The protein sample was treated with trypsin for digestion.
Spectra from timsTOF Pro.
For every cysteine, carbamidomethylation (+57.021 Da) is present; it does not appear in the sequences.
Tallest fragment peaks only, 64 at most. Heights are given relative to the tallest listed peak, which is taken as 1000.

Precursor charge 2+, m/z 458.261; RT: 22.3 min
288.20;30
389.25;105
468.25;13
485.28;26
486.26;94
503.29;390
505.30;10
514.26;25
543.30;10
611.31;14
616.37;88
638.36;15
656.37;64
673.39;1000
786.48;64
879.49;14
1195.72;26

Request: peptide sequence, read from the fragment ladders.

At charge 2+, a precursor m/z of 458.261 gives a neutral mass of 914.507 Da.

y series from the C-terminal end, starting value H2O + H+ (19.018):
y2 288.20: +269.18 = a gap that may be L/I + R (this step gives no order)
y3 389.25: +101.05 = T
y4 503.29: +114.04 = N
y5 616.37: +113.08 = L/I
y6 673.39: +57.02 = G
y7 786.48: +113.09 = L/I
Whole peptide (MH+) minus the last y ion: 129.03 = E

Partial sequence: ELGLNT<269.18>. Any L could be I.

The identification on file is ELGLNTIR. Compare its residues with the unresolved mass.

Gap 269.18 -> IR (269.185)
The peptide's calculated mass is 914.519 Da.

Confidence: 0.99
Identified fragments:
mz,ion
673.39,y6
503.29,y4
389.25,y3
486.26,y4-NH3
616.37,y5
786.48,y7
656.37,y6-NH3
288.20,y2
485.28,y4-H2O